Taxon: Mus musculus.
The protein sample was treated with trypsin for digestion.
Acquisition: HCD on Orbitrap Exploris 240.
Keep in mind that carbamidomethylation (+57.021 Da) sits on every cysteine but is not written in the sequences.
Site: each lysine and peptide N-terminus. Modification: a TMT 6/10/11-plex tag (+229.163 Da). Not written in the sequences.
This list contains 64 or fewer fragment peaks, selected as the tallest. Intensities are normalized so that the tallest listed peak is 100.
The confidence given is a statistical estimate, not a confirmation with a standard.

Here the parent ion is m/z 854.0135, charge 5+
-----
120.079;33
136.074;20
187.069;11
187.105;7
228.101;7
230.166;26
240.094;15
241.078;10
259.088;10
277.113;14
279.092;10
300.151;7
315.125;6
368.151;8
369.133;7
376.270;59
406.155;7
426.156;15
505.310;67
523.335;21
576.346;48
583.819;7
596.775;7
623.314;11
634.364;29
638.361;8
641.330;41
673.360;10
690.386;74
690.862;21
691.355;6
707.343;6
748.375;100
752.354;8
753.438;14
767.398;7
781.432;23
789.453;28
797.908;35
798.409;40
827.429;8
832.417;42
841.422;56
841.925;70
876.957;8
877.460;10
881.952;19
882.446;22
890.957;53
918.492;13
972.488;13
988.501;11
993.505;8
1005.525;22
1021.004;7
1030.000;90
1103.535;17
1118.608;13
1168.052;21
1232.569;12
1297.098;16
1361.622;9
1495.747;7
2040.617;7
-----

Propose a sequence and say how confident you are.
YTEEGKDVDVSVYDFEEEQQEGLLSEVNAEK [99%]

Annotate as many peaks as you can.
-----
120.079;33 [imm(F)]
136.074;20 [imm(Y)]
187.069;11 [internal-EG]
187.105;7 [internal-VS]
228.101;7 [n/a]
230.166;26 [cleaved tag]
240.094;15 [n/a]
241.078;10 [internal-EE-H2O]
259.088;10 [internal-EE]
277.113;14 [internal-FE]
279.092;10 [internal-YD]
300.151;7 [internal-EGL]
315.125;6 [internal-QEG]
368.151;8 [n/a]
369.133;7 [n/a]
376.270;59 [y1]
406.155;7 [internal-FEE]
426.156;15 [internal-YDF]
505.310;67 [y2]
523.335;21 [n/a]
576.346;48 [y3]
583.819;7 [b6(2+)]
596.775;7 [n/a]
623.314;11 [b3]
634.364;29 [n/a]
638.361;8 [n/a]
641.330;41 [b7(2+)]
673.360;10 [y4-NH3]
690.386;74 [y4]
690.862;21 [b8(2+)]
691.355;6 [n/a]
707.343;6 [n/a]
748.375;100 [b9(2+)]
752.354;8 [b4]
753.438;14 [n/a]
767.398;7 [n/a]
781.432;23 [n/a]
789.453;28 [y5]
797.908;35 [b10(2+)]
798.409;40 [b10(2+) isotope]
827.429;8 [n/a]
832.417;42 [b11-H2O(2+)]
841.422;56 [b11(2+)]
841.925;70 [b11(2+) isotope]
876.957;8 [n/a]
877.460;10 [n/a]
881.952;19 [b12-H2O(2+)]
882.446;22 [b12-NH3(2+)]
890.957;53 [b12(2+)]
918.492;13 [y6]
972.488;13 [b13(2+)]
988.501;11 [y7-NH3]
993.505;8 [n/a]
1005.525;22 [y7]
1021.004;7 [b14-H2O(2+)]
1030.000;90 [b14(2+)]
1103.535;17 [b15(2+)]
1118.608;13 [y8]
1168.052;21 [b16(2+)]
1232.569;12 [b17(2+)]
1297.098;16 [b18(2+)]
1361.622;9 [n/a]
1495.747;7 [b9]
2040.617;7 [n/a]
-----